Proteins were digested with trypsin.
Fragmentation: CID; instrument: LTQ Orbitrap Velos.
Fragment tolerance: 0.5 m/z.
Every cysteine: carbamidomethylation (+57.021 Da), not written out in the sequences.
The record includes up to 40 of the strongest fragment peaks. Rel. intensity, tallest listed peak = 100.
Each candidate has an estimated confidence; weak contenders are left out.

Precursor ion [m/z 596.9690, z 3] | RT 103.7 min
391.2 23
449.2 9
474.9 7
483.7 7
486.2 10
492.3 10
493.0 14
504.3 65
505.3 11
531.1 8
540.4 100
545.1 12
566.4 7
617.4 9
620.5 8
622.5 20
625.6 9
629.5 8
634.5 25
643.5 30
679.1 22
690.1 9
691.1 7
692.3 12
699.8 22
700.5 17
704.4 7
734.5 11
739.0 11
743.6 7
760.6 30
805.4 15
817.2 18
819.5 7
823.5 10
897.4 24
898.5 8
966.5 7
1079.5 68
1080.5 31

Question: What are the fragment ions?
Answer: 391.2 y3; 504.3 y4; 617.4 y5; 704.4 y6; 819.5 y7; 966.5 y8; 483.7 y8^2; 1079.5 y9; 540.4 y9^2; 823.5 b7; 643.5 b11^2; 699.8 b12^2; 743.6 b13^2; 474.9 y8-H2O^2; 692.3 b6-H2O; 805.4 b7-H2O; 634.5 b11-H2O^2; 734.5 b13-H2O^2; 486.2 y4-H2O or b8^2; 505.3 y4 iso1; 1080.5 y9 iso1

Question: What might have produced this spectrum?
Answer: EPHFQAIFDSILSER (0.99)

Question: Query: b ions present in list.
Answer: b7, b11, b12 and b13.

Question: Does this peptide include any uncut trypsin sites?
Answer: The peptide contains none.

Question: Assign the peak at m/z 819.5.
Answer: m/z 819.5 = y7; the last 7 residues (DSILSER), charge 1+.

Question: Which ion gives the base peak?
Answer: m/z 540.4 is y9^2: the last 9 residues (IFDSILSER), charge 2+.